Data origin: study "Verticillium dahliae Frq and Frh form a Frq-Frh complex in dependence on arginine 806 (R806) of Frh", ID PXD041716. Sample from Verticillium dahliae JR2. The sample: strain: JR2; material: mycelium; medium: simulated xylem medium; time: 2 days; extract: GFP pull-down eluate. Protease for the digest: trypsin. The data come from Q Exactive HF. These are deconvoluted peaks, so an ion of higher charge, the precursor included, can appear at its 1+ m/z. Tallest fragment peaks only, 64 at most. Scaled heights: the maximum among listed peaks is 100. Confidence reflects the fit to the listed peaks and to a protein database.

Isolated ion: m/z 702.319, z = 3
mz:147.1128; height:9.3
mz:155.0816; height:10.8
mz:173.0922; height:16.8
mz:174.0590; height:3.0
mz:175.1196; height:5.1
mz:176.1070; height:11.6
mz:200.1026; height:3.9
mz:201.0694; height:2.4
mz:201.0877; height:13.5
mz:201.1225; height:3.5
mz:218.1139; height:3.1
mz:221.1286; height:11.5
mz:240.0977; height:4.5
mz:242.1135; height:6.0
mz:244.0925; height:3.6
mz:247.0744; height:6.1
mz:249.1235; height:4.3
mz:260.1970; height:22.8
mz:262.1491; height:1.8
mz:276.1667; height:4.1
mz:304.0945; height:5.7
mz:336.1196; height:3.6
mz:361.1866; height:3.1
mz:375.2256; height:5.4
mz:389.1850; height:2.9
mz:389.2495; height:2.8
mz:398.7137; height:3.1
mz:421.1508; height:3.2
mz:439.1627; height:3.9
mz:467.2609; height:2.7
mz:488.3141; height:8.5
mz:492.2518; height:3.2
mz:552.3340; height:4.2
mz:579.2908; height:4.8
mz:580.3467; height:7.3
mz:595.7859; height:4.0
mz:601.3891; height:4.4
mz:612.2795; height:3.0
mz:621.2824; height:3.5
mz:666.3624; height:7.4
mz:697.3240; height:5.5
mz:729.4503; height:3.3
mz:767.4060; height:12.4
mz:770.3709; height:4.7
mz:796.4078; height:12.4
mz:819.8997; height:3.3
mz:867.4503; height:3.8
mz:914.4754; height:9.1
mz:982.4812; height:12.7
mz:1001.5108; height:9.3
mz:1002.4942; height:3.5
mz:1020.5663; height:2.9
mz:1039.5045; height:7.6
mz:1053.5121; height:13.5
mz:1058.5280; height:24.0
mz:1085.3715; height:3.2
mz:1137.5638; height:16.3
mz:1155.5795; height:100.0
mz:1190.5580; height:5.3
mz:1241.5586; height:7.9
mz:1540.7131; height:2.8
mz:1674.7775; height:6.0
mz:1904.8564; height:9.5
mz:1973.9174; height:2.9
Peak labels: y1 +R = 175.12; y2 +S = 262.15; y6 = 697.32; y7 +V = 796.41; y8 +W = 982.48; y9 +A = 1053.51; y10 +H = 1190.56; y10^2 = 595.79; y13^2 +FTT = 770.37; y14^2 +V = 819.90; y17 +DGY = 1973.92; b2 +MD = 247.07; b3 +G = 304.09
Peptide: MDGYVFTTHAWVQSYGSR (probable, 90%)
Elemental formula: C95H133N25O28S | Bond coverage: 12 of 17 | Protein: 5-methyltetrahydropteroyltriglutamate--homocysteine S-methyltransferase (BJF96_g7492, A0A2J8FR33) | Protein positions: 506-523 | Species: Verticillium dahliae | Measured neutral mass: 2103.935 Da | Residues whose order the peaks leave open: F6-T8, Q13-G16